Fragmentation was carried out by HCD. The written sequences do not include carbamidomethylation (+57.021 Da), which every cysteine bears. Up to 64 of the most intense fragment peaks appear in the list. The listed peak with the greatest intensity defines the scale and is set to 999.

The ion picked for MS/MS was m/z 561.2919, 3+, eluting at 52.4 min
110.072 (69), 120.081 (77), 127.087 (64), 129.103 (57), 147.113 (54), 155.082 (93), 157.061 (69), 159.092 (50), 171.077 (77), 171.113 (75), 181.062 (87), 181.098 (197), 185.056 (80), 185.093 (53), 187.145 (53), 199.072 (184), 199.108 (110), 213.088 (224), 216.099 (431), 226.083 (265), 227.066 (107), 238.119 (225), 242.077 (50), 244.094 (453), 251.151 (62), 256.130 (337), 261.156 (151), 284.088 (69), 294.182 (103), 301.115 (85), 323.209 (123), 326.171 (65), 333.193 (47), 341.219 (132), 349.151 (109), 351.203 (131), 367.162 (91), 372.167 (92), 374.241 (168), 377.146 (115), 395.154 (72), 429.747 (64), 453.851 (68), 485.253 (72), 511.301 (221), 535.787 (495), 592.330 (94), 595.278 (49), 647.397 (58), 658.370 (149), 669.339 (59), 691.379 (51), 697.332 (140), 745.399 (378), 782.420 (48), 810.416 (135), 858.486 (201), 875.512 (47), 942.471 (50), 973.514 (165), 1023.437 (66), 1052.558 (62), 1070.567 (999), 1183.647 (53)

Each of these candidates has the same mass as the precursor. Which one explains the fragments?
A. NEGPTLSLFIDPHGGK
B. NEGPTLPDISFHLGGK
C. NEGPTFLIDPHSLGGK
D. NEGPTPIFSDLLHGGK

Choose B, NEGPTLPDISFHLGGK. Matched ions (b and y): 9 for A, 16 for B, 9 for C and 9 for D.

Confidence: 99%
Annotation: 110.072 = imm H; 120.081 = imm F; 127.087 = internal-GP-CO; 129.103 = y1-H2O; 147.113 = y1; 155.082 = internal-GP; 171.113 = internal-LG; 181.098 = internal-PT-H2O; 185.093 = internal-PD-CO; 199.108 = internal-PT; 213.088 = internal-PD; 216.099 = a2; 226.083 = b2-H2O; 227.066 = b2-NH3; 238.119 = internal-GPT-H2O; 244.094 = b2; 251.151 = internal-HL; 256.130 = internal-GPT; 261.156 = y3; 284.088 = b3-NH3; 301.115 = b3; 326.171 = internal-LPD; 372.167 = internal-SFH; 374.241 = y4; 429.747 = y8^2+; 485.253 = internal-ISFH; 511.301 = y5; 535.787 = y10^2+; 592.330 = y11^2+; 595.278 = b6-NH3; 658.370 = y6; 691.379 = y13^2+; 697.332 = internal-PDISFH; 745.399 = y7; 858.486 = y8; 973.514 = y9; 1052.558 = y10-H2O; 1070.567 = y10; 1183.647 = y11